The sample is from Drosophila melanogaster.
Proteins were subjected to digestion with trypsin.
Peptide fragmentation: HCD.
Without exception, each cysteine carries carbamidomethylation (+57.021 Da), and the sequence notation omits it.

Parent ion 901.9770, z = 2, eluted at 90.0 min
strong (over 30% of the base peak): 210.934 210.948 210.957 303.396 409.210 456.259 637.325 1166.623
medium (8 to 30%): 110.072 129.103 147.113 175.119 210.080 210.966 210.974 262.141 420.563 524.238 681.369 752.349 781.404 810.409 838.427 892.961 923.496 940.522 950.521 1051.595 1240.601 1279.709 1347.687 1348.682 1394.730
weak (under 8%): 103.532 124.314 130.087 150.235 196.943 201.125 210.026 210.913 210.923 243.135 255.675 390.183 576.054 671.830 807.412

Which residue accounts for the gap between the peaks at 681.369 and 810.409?
The spacing of 129.040 matches glutamate (E), whose residue mass is 129.043.

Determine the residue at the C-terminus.
That is lysine (K).

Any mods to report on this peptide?
No.

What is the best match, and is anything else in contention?
IEGRPGAELKDLDFDK
Chance of being right: 0.90

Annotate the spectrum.
y1-H2O 129.103, y1-NH3 130.087, y1 147.113, b2 243.135, y2 262.141, y3 409.210, b4 456.259, y4 524.238, y5 637.325, b7 681.369, y6 752.349, b8 810.409, precursor-H2O 2+ 892.961, b9 923.496, b10 1051.595, b11 1166.623, b12 1279.709, y12 1347.687, y12 iso1 1348.682, b13 1394.730